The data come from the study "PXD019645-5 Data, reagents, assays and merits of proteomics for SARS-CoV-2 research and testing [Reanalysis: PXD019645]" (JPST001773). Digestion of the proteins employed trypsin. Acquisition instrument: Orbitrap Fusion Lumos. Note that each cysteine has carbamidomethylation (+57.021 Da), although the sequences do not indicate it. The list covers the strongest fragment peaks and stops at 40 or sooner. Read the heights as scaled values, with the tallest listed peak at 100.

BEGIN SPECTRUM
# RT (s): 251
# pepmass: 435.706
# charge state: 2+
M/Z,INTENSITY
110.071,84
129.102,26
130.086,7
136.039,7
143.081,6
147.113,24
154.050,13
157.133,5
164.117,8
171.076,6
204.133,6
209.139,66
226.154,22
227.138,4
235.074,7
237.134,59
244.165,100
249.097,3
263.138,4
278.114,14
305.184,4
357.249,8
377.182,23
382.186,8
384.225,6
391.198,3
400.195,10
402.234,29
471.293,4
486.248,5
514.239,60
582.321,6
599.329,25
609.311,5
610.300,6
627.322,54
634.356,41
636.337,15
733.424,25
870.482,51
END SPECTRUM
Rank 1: SM(+15.99)SFPTGK
Chance of being right: 90%
Modifications: oxidation on M2
Molecular formula: C37H59N9O13S
Monoisotopic mass: 869.3953 Da
Intensity explained: 15%
Backbone bonds with an ion: 5 of 7
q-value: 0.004
Measured neutral mass: 869.397 Da
Peaks accounted for:
402.23,y4
129.10,y1-H2O
147.11,y1
636.34,y6
235.07,b2
130.09,y1-NH3
204.13,y2
384.23,y4-H2O
171.08,b2-CH4SO
305.18,y3